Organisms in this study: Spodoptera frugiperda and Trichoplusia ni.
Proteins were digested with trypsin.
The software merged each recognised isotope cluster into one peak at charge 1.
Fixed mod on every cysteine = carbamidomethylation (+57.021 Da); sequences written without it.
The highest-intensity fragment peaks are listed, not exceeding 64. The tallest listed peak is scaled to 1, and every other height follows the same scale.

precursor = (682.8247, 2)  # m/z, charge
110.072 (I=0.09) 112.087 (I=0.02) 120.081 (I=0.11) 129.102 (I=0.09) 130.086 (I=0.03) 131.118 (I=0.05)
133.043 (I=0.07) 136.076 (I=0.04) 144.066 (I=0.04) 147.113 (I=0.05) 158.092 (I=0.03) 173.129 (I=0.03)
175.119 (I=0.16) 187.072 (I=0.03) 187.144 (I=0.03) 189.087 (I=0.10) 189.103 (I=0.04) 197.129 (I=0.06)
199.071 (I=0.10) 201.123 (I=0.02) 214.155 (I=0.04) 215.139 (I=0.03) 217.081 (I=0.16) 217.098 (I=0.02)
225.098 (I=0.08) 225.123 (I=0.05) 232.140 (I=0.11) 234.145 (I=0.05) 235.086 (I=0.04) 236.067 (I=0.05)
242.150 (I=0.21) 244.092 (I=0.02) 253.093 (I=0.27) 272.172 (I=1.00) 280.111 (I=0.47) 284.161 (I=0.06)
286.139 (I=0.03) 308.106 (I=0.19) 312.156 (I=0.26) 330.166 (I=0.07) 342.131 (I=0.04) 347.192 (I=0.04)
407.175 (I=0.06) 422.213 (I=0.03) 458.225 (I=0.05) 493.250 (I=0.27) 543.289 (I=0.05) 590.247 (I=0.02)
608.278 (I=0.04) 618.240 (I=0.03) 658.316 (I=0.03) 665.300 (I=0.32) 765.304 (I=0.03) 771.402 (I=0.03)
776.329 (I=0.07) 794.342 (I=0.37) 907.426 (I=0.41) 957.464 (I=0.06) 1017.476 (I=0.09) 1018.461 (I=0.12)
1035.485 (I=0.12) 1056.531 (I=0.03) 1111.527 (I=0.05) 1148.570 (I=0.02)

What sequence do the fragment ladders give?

The precursor ion (m/z 682.8247, charge 2+) has a neutral mass of 1363.635 Da.

Reading the y ions from the C-terminus, with water plus a proton (19.018) as the start:
y1 175.119: +156.101 = R
y2 232.140: +57.021 = G
y3 422.213: +190.073 = W(+3.99)
y4 493.250: +71.037 = A
y5 608.278: +115.028 = D
y6 665.300: +57.022 = G
y7 794.342: +129.042 = E
y8 907.426: +113.084 = L/I
y9 1035.485: +128.059 = Q
y10 1148.570: +113.085 = L/I
Subtract the last y ion from the whole peptide (MH+): 216.07 = a gap, perhaps D + T, or E + S

We read the b series from the N-terminus, starting from a proton (1.007):
b2 217.081: +216.074 = a gap, perhaps D + T, or E + S
b3 330.166: +113.085 = L/I
b4 458.225: +128.059 = Q

From these steps alone: [gap 216.074]LQLEGDAW(+3.99)GR. I and L are not distinguished.

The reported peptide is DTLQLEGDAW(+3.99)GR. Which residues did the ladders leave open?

Gap 216.074 -> DT (216.075)
Total: 1363.637 Da calculated, 1363.635 Da from the precursor.

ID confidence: probable, 90%
Annotated peaks: 907.426 [y8], 794.342 [y7], 665.300 [y6], 493.250 [y4], 312.156 [b3-H2O], 242.150 [internal LQ], 217.081 [b2], 175.119 [y1], 1035.485 [y9], 1018.461 [y9-NH3], 232.140 [y2], 199.071 [b2-H2O], 189.087 [a2], 1017.476 [y9-H2O], 330.166 [b3], 776.329 [y7-H2O], 197.129 [internal TL-H2O], 458.225 [b4], 608.278 [y5], 214.155 [internal LQ-CO], 187.144 [internal TL-CO], 158.092 [y1-NH3], 215.139 [internal TL], 422.213 [y3], 187.072 [internal EG], 1148.570 [y10], 244.092 [internal GDA], 112.087 [immonium R-NH3]